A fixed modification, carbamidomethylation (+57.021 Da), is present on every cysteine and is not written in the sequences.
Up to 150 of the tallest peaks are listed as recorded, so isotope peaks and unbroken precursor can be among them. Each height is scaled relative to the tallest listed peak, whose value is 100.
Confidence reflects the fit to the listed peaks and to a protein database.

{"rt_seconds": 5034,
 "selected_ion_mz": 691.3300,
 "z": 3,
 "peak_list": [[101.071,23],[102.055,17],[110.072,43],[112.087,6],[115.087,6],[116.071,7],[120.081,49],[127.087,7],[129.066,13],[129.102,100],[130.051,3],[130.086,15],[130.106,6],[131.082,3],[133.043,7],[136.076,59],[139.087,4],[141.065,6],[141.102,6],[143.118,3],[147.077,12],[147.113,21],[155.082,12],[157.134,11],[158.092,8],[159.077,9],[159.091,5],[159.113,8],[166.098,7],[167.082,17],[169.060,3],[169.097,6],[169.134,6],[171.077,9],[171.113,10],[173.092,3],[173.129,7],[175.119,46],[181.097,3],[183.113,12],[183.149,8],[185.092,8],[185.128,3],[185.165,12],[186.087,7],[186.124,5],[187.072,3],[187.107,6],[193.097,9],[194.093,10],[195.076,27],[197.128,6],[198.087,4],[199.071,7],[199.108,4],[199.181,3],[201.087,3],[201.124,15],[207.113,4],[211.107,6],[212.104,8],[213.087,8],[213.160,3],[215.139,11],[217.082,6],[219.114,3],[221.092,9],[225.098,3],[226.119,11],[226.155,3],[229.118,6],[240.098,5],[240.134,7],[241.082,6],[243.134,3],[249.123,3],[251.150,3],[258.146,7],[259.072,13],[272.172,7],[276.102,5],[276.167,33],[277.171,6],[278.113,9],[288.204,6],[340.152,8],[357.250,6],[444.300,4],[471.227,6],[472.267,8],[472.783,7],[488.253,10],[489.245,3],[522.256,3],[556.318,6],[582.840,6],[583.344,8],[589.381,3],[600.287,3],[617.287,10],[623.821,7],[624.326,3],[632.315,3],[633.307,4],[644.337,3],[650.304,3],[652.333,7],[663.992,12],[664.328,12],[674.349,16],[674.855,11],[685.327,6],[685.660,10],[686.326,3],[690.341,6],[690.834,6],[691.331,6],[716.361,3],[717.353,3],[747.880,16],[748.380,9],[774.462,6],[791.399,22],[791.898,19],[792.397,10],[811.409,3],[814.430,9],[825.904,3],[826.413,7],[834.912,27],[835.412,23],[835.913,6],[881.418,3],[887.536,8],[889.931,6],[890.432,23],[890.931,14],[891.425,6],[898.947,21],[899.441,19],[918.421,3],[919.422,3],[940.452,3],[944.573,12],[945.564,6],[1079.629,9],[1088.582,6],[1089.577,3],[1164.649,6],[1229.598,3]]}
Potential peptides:
- QM(ox)QSSFTSSEQELERLR (0.99)
Mods: oxidation on M2
Formula: C84H138N26O33S
Intensity explained: 34%
Species: Homo sapiens
Observed mass: 2070.968 Da
Order not fixed by the main ion series: Q1-M2, S8-E10, Q11-E14
Fragment assignments:
| m/z | ion |
|---|---|
| 101.071 | a1+ |
| 102.055 | imm. E |
| 112.087 | imm. R-NH3 |
| 120.081 | imm. F |
| 158.092 | y1-NH3+ |
| 175.119 | y1+ |
| 212.104 | b2-CH4SO+ |
| 259.072 | b2-NH3+ |
| 276.102 | b2+ |
| 288.204 | y2+ |
| 444.300 | y3+ |
| 472.267 | y7++ |
| 556.318 | y4-NH3+ |
| 623.821 | y10++ |
| 624.326 | y10++ M+1 |
| 674.349 | y11++ |
| 674.855 | y11++ M+1 |
| 685.327 | precursor-H2O+++ |
| 685.660 | precursor-NH3+++ |
| 691.331 | precursor+++ |
| 747.880 | y12++ |
| 748.380 | y12++ M+1 |
| 791.399 | y13++ |
| 791.898 | y13++ M+1 |
| 792.397 | y13++ M+2 |
| 825.904 | y14-H2O++ |
| 826.413 | y14-NH3++ |
| 834.912 | y14++ |
| 835.412 | y14++ M+1 |
| 835.913 | y14++ M+2 |
| 889.931 | y15-H2O++ |
| 890.432 | y15-NH3++ |
| 890.931 | y15-NH3++ M+1 |
| 891.425 | y15-NH3++ M+2 |
| 898.947 | y15++ |
| 899.441 | y15++ M+1 |
| 1229.598 | y10-NH3+ |

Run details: Taxonomy: Homo sapiens. Experimental condition: material: primary fibroblasts; treatment: untreated control; extract: nuclear protein fraction; method: LC-MS/MS Q Exactive, data-dependent, label-free. Peptides were produced with trypsin as the protease. Precursor fragmentation: HCD.